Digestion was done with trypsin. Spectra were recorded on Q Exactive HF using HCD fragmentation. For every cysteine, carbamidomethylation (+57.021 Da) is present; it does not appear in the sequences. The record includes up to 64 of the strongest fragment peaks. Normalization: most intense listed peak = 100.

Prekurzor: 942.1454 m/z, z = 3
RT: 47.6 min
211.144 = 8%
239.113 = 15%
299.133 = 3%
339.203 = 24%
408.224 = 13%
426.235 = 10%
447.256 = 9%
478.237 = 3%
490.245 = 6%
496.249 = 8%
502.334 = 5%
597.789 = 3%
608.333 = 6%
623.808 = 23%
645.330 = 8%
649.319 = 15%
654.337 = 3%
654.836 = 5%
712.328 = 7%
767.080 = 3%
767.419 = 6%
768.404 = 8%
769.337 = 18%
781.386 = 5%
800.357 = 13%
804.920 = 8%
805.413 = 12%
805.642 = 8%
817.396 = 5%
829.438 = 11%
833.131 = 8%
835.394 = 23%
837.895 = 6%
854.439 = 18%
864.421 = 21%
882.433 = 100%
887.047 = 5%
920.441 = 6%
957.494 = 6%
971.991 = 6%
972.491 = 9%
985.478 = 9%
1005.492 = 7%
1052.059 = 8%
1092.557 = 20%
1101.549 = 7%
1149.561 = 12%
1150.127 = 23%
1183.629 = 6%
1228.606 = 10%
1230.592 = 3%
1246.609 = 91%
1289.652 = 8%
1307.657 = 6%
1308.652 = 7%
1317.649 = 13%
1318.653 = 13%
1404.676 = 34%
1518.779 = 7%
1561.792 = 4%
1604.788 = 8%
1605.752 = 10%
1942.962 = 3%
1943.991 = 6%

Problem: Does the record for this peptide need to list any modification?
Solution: None.

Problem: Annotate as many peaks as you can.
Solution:
882.43  b9
1246.61  y12
1404.68  y14
339.20  internal-PLQ
623.81  y12(2+)
835.39  y7
864.42  b9-H2O
1092.56  b11
854.44  a9
769.34  b8
239.11  b2
649.32  y6
1318.65  y13 M+1
1317.65  y13
1149.56  y11
829.44  b17-H2O(2+)
426.24  internal-PLQS
1228.61  y12-H2O
972.49  y19(2+) M+1
447.26  y4
496.25  b5
211.14  internal-IP
1604.79  y16
1289.65  b13-H2O
645.33  b13-H2O(2+)
1005.49  y9
1308.65  b13 M+1
712.33  b7
971.99  y19(2+)
1307.66  b13
490.25  b10(2+)
781.39  b16-NH3(2+)
817.40  y7-H2O
1561.79  b16-NH3
654.34  b13(2+)
478.24  b5-H2O
1942.96  y19
299.13  internal-PGSG

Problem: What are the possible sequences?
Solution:
* THSGLTDGIPLQSISAPGSGIWSDGKDK 0.99